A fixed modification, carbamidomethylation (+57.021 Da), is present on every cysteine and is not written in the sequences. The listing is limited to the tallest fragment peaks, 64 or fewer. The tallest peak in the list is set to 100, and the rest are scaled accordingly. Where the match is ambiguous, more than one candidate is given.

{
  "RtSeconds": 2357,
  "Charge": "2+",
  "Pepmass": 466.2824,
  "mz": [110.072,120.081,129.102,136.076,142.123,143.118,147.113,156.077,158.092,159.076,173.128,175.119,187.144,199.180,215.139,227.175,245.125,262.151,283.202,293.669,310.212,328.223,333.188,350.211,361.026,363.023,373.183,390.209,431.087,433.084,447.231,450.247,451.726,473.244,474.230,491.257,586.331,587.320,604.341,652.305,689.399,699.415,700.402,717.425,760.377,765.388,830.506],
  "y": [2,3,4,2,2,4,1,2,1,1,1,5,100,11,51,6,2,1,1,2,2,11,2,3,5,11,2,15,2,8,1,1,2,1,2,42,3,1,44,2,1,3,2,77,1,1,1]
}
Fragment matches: y1 = 175.119 | y2 = 262.151 | y3 = 333.188 | y4 = 390.209 | y5 = 491.257 | y6 = 604.341 | y7 = 717.425 | y8 = 830.506 | b2 = 215.139 | b3 = 328.223 | y1-NH3 = 158.092 | y2-NH3 = 245.125 | y4-NH3 = 373.183 | y5-H2O = 473.244 | y5-NH3 = 474.230 | y6-H2O = 586.331 | y6-NH3 = 587.320 | y6-H2O 2+ = 293.669 | y7-H2O = 699.415 | y7-NH3 = 700.402 | y7-H2O 2+ = 350.211 | b3-H2O = 310.212 | a2 = 187.144 | TG internal = 159.076 | II-CO internal = 199.180 | II internal = 227.175
Sequence: TIILTGASR
Certainty: firm, 99%
Theoretical neutral mass: 930.5498 Da
Precursor error: +0.4 ppm
Intensity explained: 87%
Protein: Predicted dehydrogenase (A0A0F7SGZ9)
Protein positions: 5-13
Measured neutral mass: 930.550 Da

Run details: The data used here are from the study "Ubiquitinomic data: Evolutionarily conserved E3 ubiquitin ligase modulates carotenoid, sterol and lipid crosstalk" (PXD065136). The biological material was derived from Phaffia rhodozyma. Sample details: strain: CBS 6938; genotype: wild type; material: cells; time: 12 h culture; extract: K-ε-GG ubiquitin remnant peptide enrichment. The digesting enzyme was trypsin. Spectra were acquired by HCD fragmentation; the instrument was Q Exactive HF-X.